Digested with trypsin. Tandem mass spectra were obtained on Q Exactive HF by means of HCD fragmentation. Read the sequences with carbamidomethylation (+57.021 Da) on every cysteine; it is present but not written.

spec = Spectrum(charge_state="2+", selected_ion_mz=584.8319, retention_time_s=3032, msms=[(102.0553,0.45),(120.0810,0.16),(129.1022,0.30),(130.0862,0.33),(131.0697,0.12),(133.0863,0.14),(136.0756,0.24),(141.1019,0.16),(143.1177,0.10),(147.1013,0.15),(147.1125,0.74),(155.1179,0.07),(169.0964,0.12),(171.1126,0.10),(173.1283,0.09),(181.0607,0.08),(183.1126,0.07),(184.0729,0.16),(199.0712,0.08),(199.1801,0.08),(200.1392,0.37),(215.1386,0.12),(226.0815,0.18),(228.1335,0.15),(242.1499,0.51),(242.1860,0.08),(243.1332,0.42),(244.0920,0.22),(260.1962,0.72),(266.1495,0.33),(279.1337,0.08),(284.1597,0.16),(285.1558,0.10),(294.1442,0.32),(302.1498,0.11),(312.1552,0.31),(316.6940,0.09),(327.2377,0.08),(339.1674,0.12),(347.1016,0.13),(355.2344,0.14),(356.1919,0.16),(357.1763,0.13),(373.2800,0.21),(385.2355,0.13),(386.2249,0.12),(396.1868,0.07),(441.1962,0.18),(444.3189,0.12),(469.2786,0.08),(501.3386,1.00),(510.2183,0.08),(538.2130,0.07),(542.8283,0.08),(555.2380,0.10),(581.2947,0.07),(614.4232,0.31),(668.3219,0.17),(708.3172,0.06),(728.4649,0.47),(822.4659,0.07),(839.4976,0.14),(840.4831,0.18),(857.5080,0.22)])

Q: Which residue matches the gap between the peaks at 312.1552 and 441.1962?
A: The distance between the peaks is 129.0410, which fits the residue mass of glutamate (E), 129.0426.

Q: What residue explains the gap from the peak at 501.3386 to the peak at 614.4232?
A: That is a gap of 113.0846, so it matches leucine or isoleucine (L/I) (residue mass 113.0841).

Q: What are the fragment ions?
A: y1 (147.1125) | y2 (260.1962) | y3 (373.2800) | y4 (444.3189) | y5 (501.3386) | y6 (614.4232) | y7 (728.4649) | y8 (857.5080) | b2 (199.0712) | b3 (312.1552) | b4 (441.1962) | b5 (555.2380) | b6 (668.3219) | y1-H2O (129.1022) | y1-NH3 (130.0862) | y2-H2O (242.1860) | y8-H2O (839.4976) | y8-NH3 (840.4831) | b2-H2O (181.0607) | b3-H2O (294.1442) | b5-NH3 (538.2130) | b7-NH3 (708.3172) | a3 (284.1597) | internal IG-CO (143.1177) | internal IG (171.1126) | internal NI-CO (200.1392) | internal LE-CO (215.1386) | internal EN-H2O (226.0815) | internal NI (228.1335) | internal IGA (242.1499) | internal LE (243.1332) | internal EN (244.0920) | internal NIG (285.1558) | internal LEN-H2O (339.1674) | internal IGAI (355.2344) | internal NIGA (356.1919) | internal LEN (357.1763) | immonium E (102.0553)

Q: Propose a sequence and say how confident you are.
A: (pyro)-QSLENIGAILK (confidence 99%)

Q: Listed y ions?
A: y1, y2, y3, y4, y5, y6, y7 and y8.

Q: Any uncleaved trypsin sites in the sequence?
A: Count: 0.